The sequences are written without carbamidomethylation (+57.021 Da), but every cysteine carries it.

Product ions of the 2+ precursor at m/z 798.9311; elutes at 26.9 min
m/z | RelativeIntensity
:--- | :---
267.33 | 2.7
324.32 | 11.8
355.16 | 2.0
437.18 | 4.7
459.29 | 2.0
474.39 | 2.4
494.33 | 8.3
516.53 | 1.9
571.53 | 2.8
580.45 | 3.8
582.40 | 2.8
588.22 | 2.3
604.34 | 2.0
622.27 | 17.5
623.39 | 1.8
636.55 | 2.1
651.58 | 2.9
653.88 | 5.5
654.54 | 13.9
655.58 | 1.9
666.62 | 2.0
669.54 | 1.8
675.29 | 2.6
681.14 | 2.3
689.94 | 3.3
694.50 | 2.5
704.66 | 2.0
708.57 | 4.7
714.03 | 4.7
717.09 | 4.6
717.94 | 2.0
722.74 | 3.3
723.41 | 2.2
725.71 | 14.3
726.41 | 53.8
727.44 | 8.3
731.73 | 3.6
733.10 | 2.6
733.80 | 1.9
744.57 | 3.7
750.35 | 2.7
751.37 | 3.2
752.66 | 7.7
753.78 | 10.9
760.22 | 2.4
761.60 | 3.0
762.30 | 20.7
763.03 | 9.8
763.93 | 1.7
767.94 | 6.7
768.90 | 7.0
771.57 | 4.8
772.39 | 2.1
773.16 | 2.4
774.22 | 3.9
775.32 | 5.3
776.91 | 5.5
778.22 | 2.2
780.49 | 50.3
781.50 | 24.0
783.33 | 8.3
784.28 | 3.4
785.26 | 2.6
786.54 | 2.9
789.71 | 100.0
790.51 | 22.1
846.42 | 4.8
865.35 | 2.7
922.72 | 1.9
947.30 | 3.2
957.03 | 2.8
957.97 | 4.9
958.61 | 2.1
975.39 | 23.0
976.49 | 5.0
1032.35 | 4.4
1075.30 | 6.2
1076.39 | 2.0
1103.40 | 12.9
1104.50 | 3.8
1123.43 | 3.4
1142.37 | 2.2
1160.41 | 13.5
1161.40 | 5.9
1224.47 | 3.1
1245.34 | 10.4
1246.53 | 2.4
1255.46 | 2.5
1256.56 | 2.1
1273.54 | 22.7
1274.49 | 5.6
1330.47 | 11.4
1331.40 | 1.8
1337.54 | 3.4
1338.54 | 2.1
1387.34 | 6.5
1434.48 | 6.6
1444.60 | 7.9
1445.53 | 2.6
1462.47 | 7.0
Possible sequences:
1) R(+6.02)PITGGSGGGEGAGLGGGK(+6.02) (secure)
PTMs: a heavy SILAC label on R1 and a heavy SILAC label on K19
Chemical formula: C52[13C]12H109N23O24
Monoisotopic mass: 1595.8418 Da
Intensity explained: 42%
Protein: Four and a half LIM domains protein 3 (Fhl3, Q9R059)
Protein positions: 226-244
Order taken from the database: none
Ion assignments:
324.32: y(4)
355.16: b(3)-H2O
437.18: y(5)
474.39: b(4)
494.33: y(6)
588.22: b(6)
622.27: y(8)
623.39: y(8) M+1
675.29: b(7)
751.37: y(9)
789.71: prec-H2O^2
846.42: b(10)
865.35: y(11)
975.39: b(11)
976.49: b(11) M+1
1032.35: b(12)
1103.40: b(13)
1104.50: b(13) M+1
1123.43: y(15)
1142.37: b(14)-H2O
1160.41: b(14)
1161.40: b(14) M+1
1224.47: y(16)
1255.46: b(15)-H2O
1273.54: b(15)
1274.49: b(15) M+1
1330.47: b(16)
1331.40: b(16) M+1
1337.54: y(17)
1338.54: y(17) M+1
1434.48: y(18)
1444.60: b(18)
1445.53: b(18) M+1

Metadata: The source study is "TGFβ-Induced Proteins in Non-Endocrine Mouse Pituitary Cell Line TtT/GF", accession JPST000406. The sample comes from Mus musculus. The sample: strain: TtT/GF; material: cultured cells; silac mix: vehicle (light) and SB431542 TGFβ receptor I inhibitor (heavy); fraction: fraction 21. The proteins underwent trypsin digestion. Instrument: LTQ Orbitrap. Low-resolution MS/MS; allow 0.5 m/z on fragment masses.